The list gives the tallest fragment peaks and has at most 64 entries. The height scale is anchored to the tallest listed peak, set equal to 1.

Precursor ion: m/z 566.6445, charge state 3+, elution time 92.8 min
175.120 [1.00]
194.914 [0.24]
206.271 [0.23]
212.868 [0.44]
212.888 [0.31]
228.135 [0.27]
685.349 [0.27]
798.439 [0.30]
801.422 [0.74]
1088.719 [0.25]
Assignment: VQITDGAIVAAANLADR
Probability correct: 90%
Alternatives: -
Calculated monoisotopic mass: 1696.9108 Da
Mass error: +0.5 ppm
Intensity explained: 64%
Backbone bonds with an ion: 5 of 16
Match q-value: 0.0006
Precursor neutral mass: 1696.912 Da
Order not fixed by the main ion series: V1-Q2, I3-A7, A10-D16
Assigned peaks: 175.120 (y1 +R), 801.422 (y8), 228.135 (b2 +VQ), 685.349 (b7), 798.439 (b8 +I)

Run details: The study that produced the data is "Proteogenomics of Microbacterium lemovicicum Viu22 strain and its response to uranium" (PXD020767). The specimen is from Microbacterium sp. LEw-1055. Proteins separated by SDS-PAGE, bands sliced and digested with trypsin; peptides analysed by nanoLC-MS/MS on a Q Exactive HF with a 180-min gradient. Conditions of this sample: strain: Viu22. The enzyme used for digestion was trypsin. The experiment used Q Exactive HF as its mass spectrometer.